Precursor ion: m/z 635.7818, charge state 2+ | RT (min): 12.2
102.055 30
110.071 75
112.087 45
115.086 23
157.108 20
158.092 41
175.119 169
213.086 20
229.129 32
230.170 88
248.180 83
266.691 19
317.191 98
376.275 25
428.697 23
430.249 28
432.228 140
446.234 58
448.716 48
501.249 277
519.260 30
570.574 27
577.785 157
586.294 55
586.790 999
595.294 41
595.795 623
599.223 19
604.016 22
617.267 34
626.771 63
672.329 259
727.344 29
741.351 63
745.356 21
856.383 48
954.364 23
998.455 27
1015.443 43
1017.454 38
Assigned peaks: 586.790 is p-H3PO4++; 501.249 is b3-H3PO4+; 672.329 is y6+; 175.119 is y1+; 432.228 is b2+; 317.191 is y3+; 230.170 is intact tag; 626.771 is p-H2O++; 741.351 is y7-H3PO4+; 446.234 is y4+; 856.383 is b6-H3PO4+; 112.087 is immonium R-NH3; 158.092 is y1-NH3+; 229.129 is y2-NH3+; 102.055 is immonium E; 727.344 is b5-H3PO4+; 998.455 is b8-H3PO4+; 428.697 is y8-H3PO4++; 954.364 is b6+; 157.108 is y1-H2O+; 599.223 is b3+
Possible peptides:
1. [+229.1629]-SDS[+79.9663]PEEAAR [98%]
PTMs: a TMT 6/10/11-plex tag on the N-terminus and phosphorylation on S3
Chemical formula: C45[13C]4H81N13[15N]O23P
Theoretical neutral mass: 1269.5441 Da
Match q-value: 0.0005
From protein: E3 ubiquitin-protein ligase HUWE1 isoform X1 (huwe1, A0AC58IK23)
Location: 1465-1473
Observed mass: 1269.549 Da
Order taken from the database: S1-D2, P4-E5

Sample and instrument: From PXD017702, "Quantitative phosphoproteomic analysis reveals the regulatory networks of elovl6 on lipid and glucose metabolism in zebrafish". The sample originates from Danio rerio. Sample details: material: liver; extract: IMAC phosphopeptide enrichment; tmt mix: wild type and elovl6 knockout livers. The proteins had been digested by trypsin. Acquisition details: instrument Q Exactive Plus, fragmentation HCD.